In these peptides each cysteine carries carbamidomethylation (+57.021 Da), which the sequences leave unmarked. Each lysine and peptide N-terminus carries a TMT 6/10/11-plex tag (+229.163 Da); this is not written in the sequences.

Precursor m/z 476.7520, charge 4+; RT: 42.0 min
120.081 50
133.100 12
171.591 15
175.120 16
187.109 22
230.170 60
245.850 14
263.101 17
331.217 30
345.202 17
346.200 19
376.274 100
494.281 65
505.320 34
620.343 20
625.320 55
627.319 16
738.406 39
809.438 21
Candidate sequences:
  TYMLAFDVNDEK	very strong
Mods: only the fixed ones; Matched intensity: 79%; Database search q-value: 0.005; Protein: Alpha-1-acid glycoprotein 1 (ORM1, P02763); Protein positions: 127-138; Taxon: Homo sapiens; Order taken from the database: F6-N9
Annotation:
* 120.081 = immonium F
* 230.170 = tag ion
* 263.101 = internal-FD
* 331.217 = b1
* 376.274 = y1
* 494.281 = b2
* 505.320 = y2
* 620.343 = y3
* 625.320 = b3
* 738.406 = b4
* 809.438 = b5

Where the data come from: This one is from Homo sapiens. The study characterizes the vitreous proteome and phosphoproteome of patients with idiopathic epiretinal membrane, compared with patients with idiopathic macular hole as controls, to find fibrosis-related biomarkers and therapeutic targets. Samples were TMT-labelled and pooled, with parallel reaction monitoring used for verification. Vitreous lysed with protease and phosphatase inhibitors, acetone-precipitated, trypsin-digested, TMT-labelled, high-pH RP fractionated into 9 fractions, IMAC phosphopeptide enrichment; nanoLC-MS/MS on Orbitrap Exploris 480 with FAIMS, DDA HCD. Recorded for this sample: material: vitreous humor. Proteins were digested with trypsin. Measured on Orbitrap Exploris 480 (HCD).